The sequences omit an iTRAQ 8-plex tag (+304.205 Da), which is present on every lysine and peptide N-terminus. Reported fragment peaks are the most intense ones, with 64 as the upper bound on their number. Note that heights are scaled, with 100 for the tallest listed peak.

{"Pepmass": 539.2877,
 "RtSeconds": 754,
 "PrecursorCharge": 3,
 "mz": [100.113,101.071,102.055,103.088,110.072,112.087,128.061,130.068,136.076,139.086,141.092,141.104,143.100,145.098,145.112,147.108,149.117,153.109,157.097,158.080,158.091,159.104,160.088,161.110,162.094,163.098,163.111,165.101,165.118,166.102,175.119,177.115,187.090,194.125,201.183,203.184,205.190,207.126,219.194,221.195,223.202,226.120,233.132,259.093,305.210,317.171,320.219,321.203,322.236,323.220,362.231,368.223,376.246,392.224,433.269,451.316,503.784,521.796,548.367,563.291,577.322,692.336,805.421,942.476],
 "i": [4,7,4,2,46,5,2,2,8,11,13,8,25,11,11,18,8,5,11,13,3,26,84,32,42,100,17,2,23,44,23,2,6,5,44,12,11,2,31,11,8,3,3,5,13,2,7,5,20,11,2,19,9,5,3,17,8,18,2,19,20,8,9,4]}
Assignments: 101.071 [Q immonium], 102.055 [E immonium], 110.072 [H immonium], 112.087 [R-NH3 immonium], 136.076 [Y immonium], 158.091 [y_1-NH3], 175.119 [y_1], 305.210 [cleaved tag], 376.246 [b_1], 563.291 [y_4], 577.322 [b_4], 692.336 [y_5], 805.421 [y_6], 942.476 [y_7]
Peptide candidates:
1. ASGGPHIEPQYR (secure)
PTMs: only the fixed ones; Matched intensity: 19%; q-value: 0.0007; Source protein: NADH dehydrogenase [ubiquinone] 1 beta subcomplex subunit 2, mitochondrial (A0A3Q1EBB7); Protein positions: 30-41; Order not shown by the fragments: S2-G4, P9-Y11

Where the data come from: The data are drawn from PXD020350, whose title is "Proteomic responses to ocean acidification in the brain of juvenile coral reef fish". Species of origin: Acanthochromis polyacanthus. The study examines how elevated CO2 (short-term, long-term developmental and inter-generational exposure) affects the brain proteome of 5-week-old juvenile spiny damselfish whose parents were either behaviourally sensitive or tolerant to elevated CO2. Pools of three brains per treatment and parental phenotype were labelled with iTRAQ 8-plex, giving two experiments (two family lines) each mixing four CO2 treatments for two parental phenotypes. Whole brain proteins from AllPrep flow-through, acetone precipitated, urea lysis, trypsin digestion, Sep-Pak desalting, iTRAQ 8-plex labelling of pooled samples, SCX fractionation into 15 fractions, nanoLC-MS/MS on Q Exactive HF, positive mode, top-10 HCD, three technical replicates. Sample details: material: whole brain; time: juvenile, 5 weeks old; extract: protein, tryptic peptides, SCX fractionated; mixed channels: control and elevated CO2 (short-term, long-term, inter-generational) for sensitive and tolerant parental phenotypes. Peptides were generated by digestion with trypsin. These spectra were measured on Q Exactive HF.